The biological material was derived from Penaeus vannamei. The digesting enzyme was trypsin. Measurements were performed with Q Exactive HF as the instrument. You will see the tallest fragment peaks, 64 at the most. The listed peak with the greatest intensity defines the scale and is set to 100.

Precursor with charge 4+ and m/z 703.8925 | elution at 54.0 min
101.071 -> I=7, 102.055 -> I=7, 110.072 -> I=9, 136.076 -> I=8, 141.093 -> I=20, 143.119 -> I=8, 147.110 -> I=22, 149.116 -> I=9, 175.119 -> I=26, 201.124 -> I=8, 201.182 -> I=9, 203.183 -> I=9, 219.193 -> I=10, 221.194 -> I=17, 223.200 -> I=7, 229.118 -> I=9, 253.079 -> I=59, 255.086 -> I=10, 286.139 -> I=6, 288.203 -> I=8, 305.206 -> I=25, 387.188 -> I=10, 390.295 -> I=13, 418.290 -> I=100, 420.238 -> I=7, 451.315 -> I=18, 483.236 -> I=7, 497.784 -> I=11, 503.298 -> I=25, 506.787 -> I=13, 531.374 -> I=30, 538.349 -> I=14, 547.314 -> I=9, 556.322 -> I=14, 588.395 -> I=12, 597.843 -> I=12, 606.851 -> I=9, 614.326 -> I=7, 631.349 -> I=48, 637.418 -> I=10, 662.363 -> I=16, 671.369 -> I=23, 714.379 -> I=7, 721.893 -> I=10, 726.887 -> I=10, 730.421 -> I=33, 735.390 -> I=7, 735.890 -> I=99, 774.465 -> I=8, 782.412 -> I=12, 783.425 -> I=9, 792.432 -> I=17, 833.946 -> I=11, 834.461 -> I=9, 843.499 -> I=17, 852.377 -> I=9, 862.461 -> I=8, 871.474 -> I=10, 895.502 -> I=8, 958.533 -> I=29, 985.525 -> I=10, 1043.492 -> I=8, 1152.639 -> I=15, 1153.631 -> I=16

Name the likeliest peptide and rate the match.
[iTRAQ8plex]-LQVEHTVTEEITGIDLVQSQIR
Confidence: near certain, 99%

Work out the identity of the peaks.
m/z 175.119: y(1) +R
m/z 288.203: y(2) +I
m/z 503.298: y(4) +SQ
m/z 631.349: y(5) +Q
m/z 730.421: y(6) +V
m/z 843.499: y(7) +L
m/z 958.533: y(8) +D
m/z 418.290: b(1) +[iTRAQ8plex]-L
m/z 774.465: b(4) +QVE
m/z 506.787: b(6)^2+ +HT
m/z 556.322: b(7)^2+ +V
m/z 606.851: b(8)^2+ +T
m/z 671.369: b(9)^2+ +E
m/z 735.890: b(10)^2+ +E
m/z 792.432: b(11)^2+ +I
m/z 871.474: b(13)^2+ +TG
m/z 985.525: b(15)^2+ +ID
m/z 614.326: y(5)-17
m/z 497.784: b(6)-18^2+
m/z 547.314: b(7)-18^2+
m/z 597.843: b(8)-18^2+
m/z 662.363: b(9)-18^2+
m/z 726.887: b(10)-18^2+
m/z 783.425: b(11)-18^2+
m/z 833.946: b(12)-18^2+
m/z 862.461: b(13)-18^2+
m/z 390.295: a(1)
m/z 201.124: internal TV
m/z 229.118: internal VE
m/z 286.139: internal GID
m/z 387.188: internal TGID
m/z 101.071: imm(Q)
m/z 102.055: imm(E)
m/z 110.072: imm(H)

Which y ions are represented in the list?
y1, y2, y4, y5, y6, y7 and y8.

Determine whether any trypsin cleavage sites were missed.
No missed cleavages.